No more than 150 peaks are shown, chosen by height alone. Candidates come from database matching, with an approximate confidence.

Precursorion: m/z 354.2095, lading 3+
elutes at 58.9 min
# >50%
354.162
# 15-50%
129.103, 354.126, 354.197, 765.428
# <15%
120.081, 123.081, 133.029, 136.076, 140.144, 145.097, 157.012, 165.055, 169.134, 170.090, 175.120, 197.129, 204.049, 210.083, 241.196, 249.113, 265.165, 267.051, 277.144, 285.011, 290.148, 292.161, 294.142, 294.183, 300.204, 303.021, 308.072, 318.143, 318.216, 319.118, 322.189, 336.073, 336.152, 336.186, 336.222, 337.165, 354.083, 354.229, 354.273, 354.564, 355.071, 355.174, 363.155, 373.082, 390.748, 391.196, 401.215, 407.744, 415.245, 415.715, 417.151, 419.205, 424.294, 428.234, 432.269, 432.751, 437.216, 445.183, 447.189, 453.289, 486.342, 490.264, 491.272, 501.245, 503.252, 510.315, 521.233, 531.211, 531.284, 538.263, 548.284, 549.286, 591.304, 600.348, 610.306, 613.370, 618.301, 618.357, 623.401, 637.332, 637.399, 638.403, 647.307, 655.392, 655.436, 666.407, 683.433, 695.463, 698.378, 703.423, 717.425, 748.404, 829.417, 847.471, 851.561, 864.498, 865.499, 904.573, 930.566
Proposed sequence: VPVKVTDRF
Confidence: confident, 99%
Modified residues: none
Error: -0.9 ppm
Matched intensity: 16%
Bond coverage: 6 of 8
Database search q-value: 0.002
Measured neutral mass: 1059.607 Da
Assigned peaks: 120.081 -> imm. F | 169.134 -> a2 | 197.129 -> b2 | 322.189 -> y2 | 419.205 -> y3-H2O | 424.294 -> b4 | 432.751 -> y7++ | 437.216 -> y3 | 521.233 -> y4-NH3 | 538.263 -> y4 | 637.332 -> y5 | 748.404 -> y6-NH3 | 765.428 -> y6 | 847.471 -> y7-NH3 | 864.498 -> y7 | 865.499 -> y7 isotope

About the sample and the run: The sample derives from Homo sapiens. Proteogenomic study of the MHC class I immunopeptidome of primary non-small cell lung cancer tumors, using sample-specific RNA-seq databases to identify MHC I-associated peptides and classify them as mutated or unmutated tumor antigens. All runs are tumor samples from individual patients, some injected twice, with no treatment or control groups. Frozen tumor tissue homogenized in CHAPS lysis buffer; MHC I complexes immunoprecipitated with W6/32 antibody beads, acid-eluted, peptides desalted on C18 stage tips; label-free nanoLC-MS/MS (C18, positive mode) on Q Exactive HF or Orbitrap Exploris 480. The analysis was done without digesting the sample with a protease.